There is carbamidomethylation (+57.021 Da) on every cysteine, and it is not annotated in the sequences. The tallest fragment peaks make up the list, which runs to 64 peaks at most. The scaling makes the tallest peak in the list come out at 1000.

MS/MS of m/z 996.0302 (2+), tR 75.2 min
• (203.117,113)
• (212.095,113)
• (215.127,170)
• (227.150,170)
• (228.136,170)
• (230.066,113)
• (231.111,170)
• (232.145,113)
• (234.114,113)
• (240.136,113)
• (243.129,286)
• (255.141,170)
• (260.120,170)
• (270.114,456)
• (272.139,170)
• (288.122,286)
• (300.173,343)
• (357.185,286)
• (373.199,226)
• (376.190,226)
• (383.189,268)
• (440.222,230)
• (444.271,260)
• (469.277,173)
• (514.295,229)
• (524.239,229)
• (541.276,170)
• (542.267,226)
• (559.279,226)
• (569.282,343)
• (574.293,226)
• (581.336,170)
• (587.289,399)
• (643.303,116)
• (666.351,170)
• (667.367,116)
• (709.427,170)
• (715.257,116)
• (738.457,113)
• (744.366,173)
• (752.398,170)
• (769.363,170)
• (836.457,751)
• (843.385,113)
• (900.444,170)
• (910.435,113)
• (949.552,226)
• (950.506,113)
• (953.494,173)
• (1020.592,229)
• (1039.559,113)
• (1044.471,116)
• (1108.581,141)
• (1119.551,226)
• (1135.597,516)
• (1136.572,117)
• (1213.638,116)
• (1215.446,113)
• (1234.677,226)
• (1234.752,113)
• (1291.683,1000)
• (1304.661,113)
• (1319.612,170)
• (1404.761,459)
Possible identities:
- GTELWLGVDALGLNIYEK: confident, 99%
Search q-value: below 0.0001; Residues the ladder does not order: G1-E3, L4-W5, G12-L13, N14-K18
Fragment matches: 260.120 is a3 | 270.114 is b3-18 | 288.122 is b3 | 383.189 is b4-18 | 569.282 is b5-18 | 587.289 is b5 | 666.351 is y5 | 836.457 is y7 | 949.552 is y8 | 953.494 is b9-18 | 1020.592 is y9 | 1135.597 is y10 | 1234.677 is y11 | 1291.683 is y12 | 1404.761 is y13

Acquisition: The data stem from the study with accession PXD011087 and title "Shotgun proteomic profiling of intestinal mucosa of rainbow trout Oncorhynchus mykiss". This sample is of Oncorhynchus mykiss origin. Enzyme: trypsin. Analysis was carried out on TripleTOF 5600.